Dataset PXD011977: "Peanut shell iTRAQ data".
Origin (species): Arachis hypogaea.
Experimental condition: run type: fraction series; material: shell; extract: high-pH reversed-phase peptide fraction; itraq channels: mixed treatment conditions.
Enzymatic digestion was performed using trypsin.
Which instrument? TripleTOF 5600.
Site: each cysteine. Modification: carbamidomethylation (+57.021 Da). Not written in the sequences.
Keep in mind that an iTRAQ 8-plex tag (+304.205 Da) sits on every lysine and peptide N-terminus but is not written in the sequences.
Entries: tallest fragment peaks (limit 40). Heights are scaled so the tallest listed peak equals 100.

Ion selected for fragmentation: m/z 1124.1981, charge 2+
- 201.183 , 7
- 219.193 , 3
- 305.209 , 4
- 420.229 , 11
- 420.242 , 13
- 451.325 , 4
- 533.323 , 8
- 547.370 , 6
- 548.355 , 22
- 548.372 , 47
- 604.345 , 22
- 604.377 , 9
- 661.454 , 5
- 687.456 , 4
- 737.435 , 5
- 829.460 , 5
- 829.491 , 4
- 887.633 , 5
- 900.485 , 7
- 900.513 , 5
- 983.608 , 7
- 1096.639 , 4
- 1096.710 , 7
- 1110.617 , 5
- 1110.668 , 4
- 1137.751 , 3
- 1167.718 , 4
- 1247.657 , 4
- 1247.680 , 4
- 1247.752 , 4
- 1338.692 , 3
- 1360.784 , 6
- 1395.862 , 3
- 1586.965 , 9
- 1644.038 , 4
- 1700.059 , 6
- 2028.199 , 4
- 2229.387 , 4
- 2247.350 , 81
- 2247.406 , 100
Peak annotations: y1+ 451.325, y2+ 548.372, y3+ 661.454, y5+ 887.633, y7+ 1137.751, y12+ 1644.038, b1+ 420.242, b2+ 533.323, b3+ 604.345, b5+ 829.460, b6+ 900.513, b8+ 1110.668, b9+ 1247.680, b10+ 1360.784, b11++ 737.435, b12+ 1586.965, b13+ 1700.059, prec+ 2247.406, internal PIHILI 687.456, cleaved tag 305.209
Likeliest peptide: DIAPQAPIHILIIPK
Match confidence: low, 50%
Other candidates: DIAPQAPIHILLIPK - low, 50%
Observed mass: 2246.382 Da